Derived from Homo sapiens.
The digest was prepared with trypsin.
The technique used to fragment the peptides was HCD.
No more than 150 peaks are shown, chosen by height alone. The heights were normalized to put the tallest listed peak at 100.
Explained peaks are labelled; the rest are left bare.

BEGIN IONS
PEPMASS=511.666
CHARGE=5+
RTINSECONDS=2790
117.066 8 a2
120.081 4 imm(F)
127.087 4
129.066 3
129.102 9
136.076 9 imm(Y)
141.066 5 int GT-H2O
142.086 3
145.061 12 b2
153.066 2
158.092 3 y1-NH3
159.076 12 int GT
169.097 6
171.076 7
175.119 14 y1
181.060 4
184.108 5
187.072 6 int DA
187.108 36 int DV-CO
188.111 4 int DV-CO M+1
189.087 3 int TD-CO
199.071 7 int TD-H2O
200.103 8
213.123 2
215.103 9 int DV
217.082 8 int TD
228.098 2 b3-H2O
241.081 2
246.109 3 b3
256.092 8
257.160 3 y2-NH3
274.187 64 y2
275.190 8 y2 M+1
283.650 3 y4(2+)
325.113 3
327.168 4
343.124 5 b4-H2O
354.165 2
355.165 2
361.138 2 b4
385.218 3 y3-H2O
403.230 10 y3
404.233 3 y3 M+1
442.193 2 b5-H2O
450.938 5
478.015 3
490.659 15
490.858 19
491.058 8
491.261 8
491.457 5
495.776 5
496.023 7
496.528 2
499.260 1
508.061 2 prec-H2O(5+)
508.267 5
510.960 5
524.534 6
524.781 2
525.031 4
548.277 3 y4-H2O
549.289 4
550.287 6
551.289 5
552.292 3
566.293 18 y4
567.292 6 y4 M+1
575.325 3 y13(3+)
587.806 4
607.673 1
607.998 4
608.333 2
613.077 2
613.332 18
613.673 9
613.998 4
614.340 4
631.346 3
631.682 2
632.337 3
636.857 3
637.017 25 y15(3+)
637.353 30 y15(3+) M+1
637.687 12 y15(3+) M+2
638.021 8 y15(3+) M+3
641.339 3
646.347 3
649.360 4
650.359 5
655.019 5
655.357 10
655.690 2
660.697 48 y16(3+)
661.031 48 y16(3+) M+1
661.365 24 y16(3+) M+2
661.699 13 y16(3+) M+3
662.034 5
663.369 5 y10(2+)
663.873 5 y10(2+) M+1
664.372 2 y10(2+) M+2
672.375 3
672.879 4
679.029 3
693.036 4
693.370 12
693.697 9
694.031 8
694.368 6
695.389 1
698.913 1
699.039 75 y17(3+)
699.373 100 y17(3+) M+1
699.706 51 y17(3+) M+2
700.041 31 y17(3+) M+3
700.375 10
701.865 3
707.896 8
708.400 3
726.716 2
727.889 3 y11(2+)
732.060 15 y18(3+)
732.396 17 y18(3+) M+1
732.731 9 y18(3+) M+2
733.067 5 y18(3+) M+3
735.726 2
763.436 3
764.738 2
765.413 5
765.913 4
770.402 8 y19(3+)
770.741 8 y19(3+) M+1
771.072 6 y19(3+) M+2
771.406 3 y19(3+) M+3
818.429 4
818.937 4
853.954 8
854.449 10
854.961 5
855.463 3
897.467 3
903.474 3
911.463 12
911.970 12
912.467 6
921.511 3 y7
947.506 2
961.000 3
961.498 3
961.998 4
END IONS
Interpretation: SGTDVDAANLRETFRNLKYEVR, high, 99%
Chemical formula: C109H176N34O37 | Calculated mass: 2553.2936 Da | Cleavages seen: 14 of 21 | Source protein: Caspase-3 (CASP3, P42574) | Protein positions: 65-86 | Taxon: Homo sapiens | Measured neutral mass: 2553.294 Da | Residues the ladder does not order: S1-G2, A8-N9, L10-R11, T13-R15, N16-K18